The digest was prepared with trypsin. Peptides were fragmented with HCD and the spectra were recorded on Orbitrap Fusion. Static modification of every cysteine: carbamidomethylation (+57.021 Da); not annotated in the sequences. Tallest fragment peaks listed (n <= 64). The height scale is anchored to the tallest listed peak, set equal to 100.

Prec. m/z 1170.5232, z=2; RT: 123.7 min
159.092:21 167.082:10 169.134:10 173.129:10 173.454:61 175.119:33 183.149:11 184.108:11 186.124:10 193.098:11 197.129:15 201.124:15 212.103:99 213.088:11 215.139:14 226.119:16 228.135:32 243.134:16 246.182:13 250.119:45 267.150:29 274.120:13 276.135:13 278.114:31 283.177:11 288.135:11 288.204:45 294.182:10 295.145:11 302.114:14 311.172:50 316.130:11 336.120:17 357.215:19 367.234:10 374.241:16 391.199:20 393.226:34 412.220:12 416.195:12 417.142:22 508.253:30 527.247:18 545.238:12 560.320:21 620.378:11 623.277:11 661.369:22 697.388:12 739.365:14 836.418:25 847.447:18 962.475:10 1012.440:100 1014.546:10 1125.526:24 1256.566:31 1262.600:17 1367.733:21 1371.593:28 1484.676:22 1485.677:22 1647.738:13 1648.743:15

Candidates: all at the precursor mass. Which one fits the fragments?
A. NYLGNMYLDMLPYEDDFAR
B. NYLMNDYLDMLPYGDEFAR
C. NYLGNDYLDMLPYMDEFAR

A, which is NYLGNMYLDMLPYEDDFAR. The matched b and y ions number 12 for A, 4 for B and 4 for C.

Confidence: near certain
Peak annotations: 175.119 y1; 250.119 a2; 278.114 b2; 391.199 b3; 393.226 y3; 416.195 internal LGNM; 508.253 y4; 545.238 b5-NH3; 623.277 y5; 1012.440 y8; 1125.526 y9; 1256.566 y10; 1371.593 y11; 1484.676 y12; 1485.677 y12 isotope; 1647.738 y13; 1648.743 y13 isotope